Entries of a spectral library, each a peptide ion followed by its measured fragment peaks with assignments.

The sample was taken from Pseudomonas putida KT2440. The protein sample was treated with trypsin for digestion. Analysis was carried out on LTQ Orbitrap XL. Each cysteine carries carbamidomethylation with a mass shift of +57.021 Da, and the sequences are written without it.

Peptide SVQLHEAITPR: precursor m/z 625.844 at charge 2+
101.071; 20% [Q immonium]
110.072; 16% [H immonium]
129.102; 25%
159.112; 29% [a2]
175.119; 7% [y1]
185.165; 48%
187.108; 7% [b2]
210.025; 87%
216.097; 37%
244.093; 14%
272.172; 7% [y2]
315.166; 52% [b3]
412.225; 39% [y7^2+]
494.744; 44%
503.750; 100%
524.287; 26% [y9-NH3^2+]
532.794; 7% [y9^2+]
557.337; 15% [y5]
565.310; 14% [b5]
686.383; 52% [y6]
823.444; 60% [y7]
936.524; 28% [y8]
1006.493; 76%
How sure: confident, 99%

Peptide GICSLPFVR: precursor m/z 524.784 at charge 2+
84.045; 8%
86.097; 62% [L/I immonium]
101.071; 15%
129.066; 3%
133.043; 65% [C(cam) immonium]
143.118; 97% [a2]
171.112; 17% [b2]
175.119; 19% [y1]
183.149; 10% [internal-LP-CO]
211.144; 12% [internal-LP]
248.069; 14% [internal-CS]
302.664; 5%
331.143; 2% [b3]
343.142; 9%
501.279; 2% [y4-NH3]
518.307; 100% [y4]
604.320; 42%
631.396; 15% [y5]
718.424; 43% [y6]
860.435; 5%
878.456; 47% [y7]
How sure: confident, 99%

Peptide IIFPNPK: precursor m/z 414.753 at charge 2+
70.029; 19%
70.066; 10% [P immonium]
72.081; 26%
84.045; 4%
84.081; 9% [K-NH3 immonium]
86.097; 100% [L/I immonium]
110.071; 7%
120.081; 68% [F immonium]
129.102; 15% [y1-H2O]
136.075; 7%
147.112; 5% [y1]
173.128; 4%
176.107; 10%
185.164; 15%
199.180; 35% [a2]
201.123; 2%
213.158; 6%
217.097; 5%
221.127; 6%
227.175; 7% [b2]
244.165; 8% [y2]
364.239; 6%
455.261; 10% [y4]
602.327; 22% [y5]
How sure: confident, 98%